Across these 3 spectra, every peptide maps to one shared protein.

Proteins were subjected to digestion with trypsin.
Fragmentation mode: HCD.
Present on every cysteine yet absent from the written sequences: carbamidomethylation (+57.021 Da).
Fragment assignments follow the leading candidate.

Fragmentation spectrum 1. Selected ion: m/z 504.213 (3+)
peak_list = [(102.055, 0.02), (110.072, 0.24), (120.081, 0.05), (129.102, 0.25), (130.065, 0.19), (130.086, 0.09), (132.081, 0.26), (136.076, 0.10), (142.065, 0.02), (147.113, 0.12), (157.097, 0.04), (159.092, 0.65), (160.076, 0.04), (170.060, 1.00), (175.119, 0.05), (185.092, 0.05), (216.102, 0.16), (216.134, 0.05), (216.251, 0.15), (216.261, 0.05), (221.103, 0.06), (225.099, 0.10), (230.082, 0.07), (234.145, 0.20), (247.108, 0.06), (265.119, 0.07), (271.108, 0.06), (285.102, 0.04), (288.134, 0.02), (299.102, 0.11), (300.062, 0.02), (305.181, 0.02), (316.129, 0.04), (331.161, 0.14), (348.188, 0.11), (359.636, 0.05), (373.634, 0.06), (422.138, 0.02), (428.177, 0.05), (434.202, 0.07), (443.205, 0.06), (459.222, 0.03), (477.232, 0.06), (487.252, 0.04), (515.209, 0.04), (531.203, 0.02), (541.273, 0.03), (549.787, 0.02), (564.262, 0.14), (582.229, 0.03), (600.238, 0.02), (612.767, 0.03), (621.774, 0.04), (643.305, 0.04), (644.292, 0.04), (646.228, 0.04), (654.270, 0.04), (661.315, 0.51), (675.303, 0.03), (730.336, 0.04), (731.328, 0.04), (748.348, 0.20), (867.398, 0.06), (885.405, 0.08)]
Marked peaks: 147.113 -> y1 +K, 234.145 -> y2 +S, 348.188 -> y3 +N, 477.232 -> y4 +E, 564.262 -> y5 +S, 661.315 -> y6 +P, 331.161 -> y6^2, 748.348 -> y7 +S, 885.405 -> y8 +H, 443.205 -> y8^2, 316.129 -> b2 +WE, 582.229 -> b9^2, 129.102 -> y1-18, 130.086 -> y1-17, 216.134 -> y2-18, 459.222 -> y4-18, 643.305 -> y6-18, 644.292 -> y6-17, 730.336 -> y7-18, 867.398 -> y8-18, 434.202 -> y8-18^2, 654.270 -> y11-17^2, 288.134 -> a2, 157.097 -> internal-SP-28, 185.092 -> internal-SP, 225.099 -> internal-HS, 285.102 -> internal-M(+15.99)H, 428.177 -> internal-PSEN, 515.209 -> internal-PSENS, 102.055 -> imm. E, 110.072 -> imm. H, 136.076 -> imm. Y, 159.092 -> imm. W
Candidate: WEYM(+15.99)HSPSENSK (prob. 99%)

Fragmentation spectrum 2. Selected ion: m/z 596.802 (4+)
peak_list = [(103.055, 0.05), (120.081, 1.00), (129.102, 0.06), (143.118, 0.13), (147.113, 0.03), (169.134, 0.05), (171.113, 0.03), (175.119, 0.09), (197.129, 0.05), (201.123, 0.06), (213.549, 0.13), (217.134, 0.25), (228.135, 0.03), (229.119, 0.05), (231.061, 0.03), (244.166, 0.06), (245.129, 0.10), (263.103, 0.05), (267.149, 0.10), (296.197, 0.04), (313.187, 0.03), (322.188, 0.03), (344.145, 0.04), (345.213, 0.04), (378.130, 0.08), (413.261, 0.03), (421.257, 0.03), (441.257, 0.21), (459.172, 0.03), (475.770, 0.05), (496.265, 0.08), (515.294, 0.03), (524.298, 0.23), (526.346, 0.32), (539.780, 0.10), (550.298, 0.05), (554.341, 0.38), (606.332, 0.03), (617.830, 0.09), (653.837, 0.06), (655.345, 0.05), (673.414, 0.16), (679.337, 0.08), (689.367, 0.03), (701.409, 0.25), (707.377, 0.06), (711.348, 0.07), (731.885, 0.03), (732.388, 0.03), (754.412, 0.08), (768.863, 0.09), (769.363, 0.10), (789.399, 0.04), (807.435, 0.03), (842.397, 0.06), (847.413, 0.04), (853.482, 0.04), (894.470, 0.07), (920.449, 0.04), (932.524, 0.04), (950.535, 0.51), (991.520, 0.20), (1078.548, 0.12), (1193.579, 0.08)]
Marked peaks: 175.119 -> y1 +R, 322.188 -> y2 +F, 421.257 -> y3 +V, 550.298 -> y4 +E, 679.337 -> y5 +E, 807.435 -> y6 +K, 894.470 -> y7 +S, 991.520 -> y8 +P, 496.265 -> y8^2, 1193.579 -> y10 +DS, 711.348 -> y12^2 +DL, 768.863 -> y13^2 +D, 842.397 -> y14^2 +F, 441.257 -> b5, 554.341 -> b6 +I, 701.409 -> b7 +F, 413.261 -> a5, 526.346 -> a6, 673.414 -> a7, 143.118 -> internal-GI-28, 171.113 -> internal-GI, 201.123 -> internal-DL-28, 228.135 -> internal-GIG, 229.119 -> internal-DL, 231.061 -> internal-DD, 263.103 -> internal-FD, 313.187 -> internal-PSK, 344.145 -> internal-DDL, 378.130 -> internal-FDD, 459.172 -> internal-DDLD, 120.081 -> imm. F, 769.363 -> y13^2 13C
Candidate: RGIGGIFFDDLDSPSKEEVFR (prob. 99%)

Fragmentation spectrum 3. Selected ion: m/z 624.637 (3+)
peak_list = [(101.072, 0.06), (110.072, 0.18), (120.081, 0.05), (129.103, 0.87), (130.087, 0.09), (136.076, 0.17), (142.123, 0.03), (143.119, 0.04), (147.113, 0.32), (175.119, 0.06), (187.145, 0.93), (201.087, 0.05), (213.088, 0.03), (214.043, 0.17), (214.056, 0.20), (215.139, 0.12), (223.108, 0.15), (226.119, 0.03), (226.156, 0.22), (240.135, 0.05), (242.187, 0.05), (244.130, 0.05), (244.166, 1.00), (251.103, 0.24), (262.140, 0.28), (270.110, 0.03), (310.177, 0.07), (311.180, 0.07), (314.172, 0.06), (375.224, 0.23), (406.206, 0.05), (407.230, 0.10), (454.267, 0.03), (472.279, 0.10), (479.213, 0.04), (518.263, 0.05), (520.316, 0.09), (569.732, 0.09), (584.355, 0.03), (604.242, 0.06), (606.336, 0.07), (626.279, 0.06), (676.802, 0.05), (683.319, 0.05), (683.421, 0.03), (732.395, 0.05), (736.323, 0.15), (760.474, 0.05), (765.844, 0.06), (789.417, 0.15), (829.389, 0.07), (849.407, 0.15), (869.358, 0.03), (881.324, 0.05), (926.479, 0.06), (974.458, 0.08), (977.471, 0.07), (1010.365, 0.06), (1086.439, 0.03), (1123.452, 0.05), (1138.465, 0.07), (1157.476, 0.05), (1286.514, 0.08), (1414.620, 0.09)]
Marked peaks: 147.113 -> y1 +K, 244.166 -> y2 +P, 407.230 -> y3 +Y, 520.316 -> y4 +L, 732.395 -> y6 +PD, 789.417 -> y7 +G, 926.479 -> y8 +H, 829.389 -> y14^2, 215.139 -> b2 +TL, 472.279 -> b4 +KE, 676.802 -> b12^2, 129.103 -> y1-18, 130.087 -> y1-17, 226.156 -> y2-18, 454.267 -> b4-18, 187.145 -> a2, 201.087 -> internal-EA, 213.088 -> internal-PD, 242.187 -> internal-LK, 270.110 -> internal-GPD, 101.072 -> imm. Q, 110.072 -> imm. H, 136.076 -> imm. Y
Candidate: TLKEACDQHGPDLYPK (prob. 99%)

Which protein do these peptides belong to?
Oxygen-dependent coproporphyrinogen-III oxidase, mitochondrial (CPOX, P36551, Homo sapiens).

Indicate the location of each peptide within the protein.
TLKEACDQHGPDLYPK (299-314), RGIGGIFFDDLDSPSKEEVFR (332-352), WEYMHSPSENSK (427-438).

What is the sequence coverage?
Sequence coverage is 11% (49 of 454 residues).